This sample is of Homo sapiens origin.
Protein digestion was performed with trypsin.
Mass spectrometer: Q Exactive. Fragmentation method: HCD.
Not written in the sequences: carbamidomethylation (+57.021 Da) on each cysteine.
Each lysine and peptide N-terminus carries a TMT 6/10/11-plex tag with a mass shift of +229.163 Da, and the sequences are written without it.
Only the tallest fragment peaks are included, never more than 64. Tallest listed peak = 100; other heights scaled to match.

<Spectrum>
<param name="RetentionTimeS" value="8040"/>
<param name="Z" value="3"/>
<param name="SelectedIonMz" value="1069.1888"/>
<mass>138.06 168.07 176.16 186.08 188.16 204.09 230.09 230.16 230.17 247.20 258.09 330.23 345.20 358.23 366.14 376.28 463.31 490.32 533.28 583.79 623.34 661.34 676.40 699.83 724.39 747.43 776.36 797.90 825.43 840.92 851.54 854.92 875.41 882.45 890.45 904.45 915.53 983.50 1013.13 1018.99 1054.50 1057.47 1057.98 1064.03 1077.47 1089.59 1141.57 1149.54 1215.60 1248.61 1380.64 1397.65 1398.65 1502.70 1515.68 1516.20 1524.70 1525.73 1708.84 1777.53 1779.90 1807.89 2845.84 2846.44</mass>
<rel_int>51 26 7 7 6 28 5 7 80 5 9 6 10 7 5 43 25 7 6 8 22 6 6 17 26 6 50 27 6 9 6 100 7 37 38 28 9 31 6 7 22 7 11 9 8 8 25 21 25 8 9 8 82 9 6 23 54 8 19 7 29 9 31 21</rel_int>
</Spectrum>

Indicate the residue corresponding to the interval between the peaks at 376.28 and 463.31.
The distance between the peaks is 87.03, which fits the residue mass of serine (S), 87.03.

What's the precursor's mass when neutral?
3204.545 Da, the result of (m/z minus 1.00728) times 3.

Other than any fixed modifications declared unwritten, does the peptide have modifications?
No modifications to list.

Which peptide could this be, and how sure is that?
1. DSTQDSFRVVTENVPCGTTGTTCSK	0.99

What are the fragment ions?
230.09 int. PC-CO, 230.17 cleaved tag, 258.09 int. PC, 345.20 b_1, 376.28 y_1, 463.31 y_2, 533.28 b_3, 583.79 b_8²⁺, 623.34 y_3, 661.34 b_4, 699.83 y_11²⁺, 724.39 y_4, 776.36 b_5, 797.90 b_12²⁺, 825.43 y_5, 854.92 b_13²⁺, 882.45 y_6, 904.45 b_14²⁺, 983.50 y_7, 1141.57 y_9, 1149.54 b_8-NH3, 1215.60 y_20²⁺, 1248.61 b_9-NH3, 1380.64 y_11-H2O, 1398.65 y_11, 1708.84 b_13, 1779.90 a_14, 1807.89 b_14

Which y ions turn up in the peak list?
y1, y2, y3, y4, y5, y6, y7, y9, y11 and y20.

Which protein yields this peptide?
Mucin-5AC (MUC5AC, P98088), residues 938 to 962.

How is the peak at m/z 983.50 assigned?
The peak at m/z 983.50 comes from y_7, that is, the last 7 residues (TGTTCSK), charge 1+.

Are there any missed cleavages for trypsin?
1, after R8.